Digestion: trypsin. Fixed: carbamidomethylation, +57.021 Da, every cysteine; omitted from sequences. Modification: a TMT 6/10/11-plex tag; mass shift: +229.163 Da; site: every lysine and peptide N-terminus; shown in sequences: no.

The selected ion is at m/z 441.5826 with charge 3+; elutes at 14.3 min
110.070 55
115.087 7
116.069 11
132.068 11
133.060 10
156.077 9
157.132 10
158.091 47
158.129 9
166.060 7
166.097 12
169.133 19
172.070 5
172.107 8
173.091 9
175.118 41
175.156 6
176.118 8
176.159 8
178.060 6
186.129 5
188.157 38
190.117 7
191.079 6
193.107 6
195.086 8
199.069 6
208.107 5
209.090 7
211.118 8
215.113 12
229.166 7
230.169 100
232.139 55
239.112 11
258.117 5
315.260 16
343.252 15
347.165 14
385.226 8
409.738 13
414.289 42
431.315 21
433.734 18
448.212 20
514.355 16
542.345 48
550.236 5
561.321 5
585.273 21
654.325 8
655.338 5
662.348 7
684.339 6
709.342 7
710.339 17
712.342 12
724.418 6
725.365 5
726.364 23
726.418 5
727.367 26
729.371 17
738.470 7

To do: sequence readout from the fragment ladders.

Precursor: m/z 441.5826; charge: 3+; neutral mass: 1321.726 Da.

The y ladder begins at 19.018 (water plus a proton) and is read from the C-terminus:
y1 175.118: +156.100 = R
y2 232.139: +57.021 = G
y3 347.165: +115.026 = maybe D
y4 448.212: +101.047 = T
y5 585.273: +137.061 = H
y6 684.339: +99.066 = V
Beyond the last y ion, up to the whole peptide (MH+): 638.39 = unidentified residues

The b-ion series, read from the N-terminus, with a start of 1.007 (one proton):
b1 343.252: +342.245 = L/I with the terminal +229.16
b2 414.289: +71.037 = A
b3 542.345: +128.056 = Q
b5 738.470: +196.125 = possibly P + V (order not shown)

Given the precursor mass, the b ion at 542.345 and the y ion at 684.339 break bonds that are 97.06 apart: P

Reading, N- to C-terminus: LAQPVHT(115.026 Da)GR (unresolved stretches are given as masses). Leu and Ile weigh the same, so both are written L.

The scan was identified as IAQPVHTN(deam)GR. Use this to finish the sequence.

N(deam) accounts for the 115.026 gap (calc. 115.027).
The whole peptide comes to 1321.731 Da, against 1321.726 measured.

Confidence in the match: high
Peak identities:
110.070 imm. H
158.091 y1-NH3
175.118 y1
211.118 HT-CO internal
215.113 y2-NH3
230.169 intact tag
232.139 y2
239.112 HT internal
315.260 a1
343.252 b1
347.165 y3
414.289 b2
448.212 y4
514.355 a3
542.345 b3
585.273 y5
684.339 y6
738.470 b5